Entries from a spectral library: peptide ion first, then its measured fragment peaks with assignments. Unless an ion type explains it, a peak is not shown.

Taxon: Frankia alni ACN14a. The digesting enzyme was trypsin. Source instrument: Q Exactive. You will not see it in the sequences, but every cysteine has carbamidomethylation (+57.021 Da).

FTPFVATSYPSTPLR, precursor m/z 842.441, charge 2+
120.081,24 imm(F)
175.119,27 y1
217.134,53 PF-CO internal
221.129,15 a2
245.129,84 PF internal
249.125,8 b2
328.164,8 b3-H2O
344.197,41 PFV internal
385.256,10 y3
415.235,15 PFVA internal
516.282,7 PFVAT internal
670.389,67 y6
709.382,7 y13-H2O 2+
718.383,10 y13 2+
833.453,35 y7
920.486,43 y8
1021.532,61 y9
1074.563,8 y10-H2O
1092.570,100 y10
1191.638,44 y11
1338.713,12 y12
1435.759,20 y13
Posterior probability: 0.99

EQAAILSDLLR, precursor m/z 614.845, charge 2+
86.097,65 imm(L/I)
102.055,16 a1
175.119,56 y1
201.124,11 LS internal
240.098,63 b2-H2O
258.109,22 b2
311.135,92 b3-H2O
329.145,12 b3
382.172,40 b4-H2O
401.288,27 y3
516.313,16 y4
603.348,47 y5
716.430,100 y6
829.514,58 y7
900.552,45 y8
971.586,85 y9
Posterior probability: 0.90

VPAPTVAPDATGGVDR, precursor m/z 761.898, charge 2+
141.102,10 PA-CO internal
169.097,17 PA internal
169.134,24 a2
171.113,8 VA internal
175.119,23 y1
181.097,11 PT-H2O internal
197.128,40 b2
199.107,16 PT internal
268.166,20 b3
280.166,19 PTV-H2O internal
298.176,19 PTV internal
369.213,28 APTV internal
444.214,8 y9 2+
448.253,7 b5-H2O
466.266,9 b5
537.303,9 PAPTVA internal
628.318,33 y13 2+
675.341,24 y7
712.360,8 y15 2+
887.422,100 y9
958.459,58 y10
1057.526,19 y11
1158.575,16 y12
1255.628,40 y13
1326.664,25 y14
Posterior probability: 0.99

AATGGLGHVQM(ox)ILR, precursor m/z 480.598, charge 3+
110.072,31 imm(H)
115.087,100 a2
143.082,67 b2
159.077,16 TG internal
175.119,52 y1
195.089,17 GH internal
216.098,20 TGG internal
424.761,16 y7-CH4SO 2+
453.267,22 y8-CH4SO 2+
456.757,20 y7 2+
484.324,11 y4-CH4SO
485.268,35 y8 2+
538.322,24 y10-CH4SO 2+
548.318,14 y4
566.831,41 y11-CH4SO 2+
570.321,31 y10 2+
598.832,62 y11 2+
612.384,39 y5-CH4SO
617.358,39 y12-CH4SO 2+
649.357,35 y12 2+
676.382,40 y5
711.452,31 y6-CH4SO
775.450,31 y6
848.509,11 y7-CH4SO
969.529,11 y8
Posterior probability: 0.99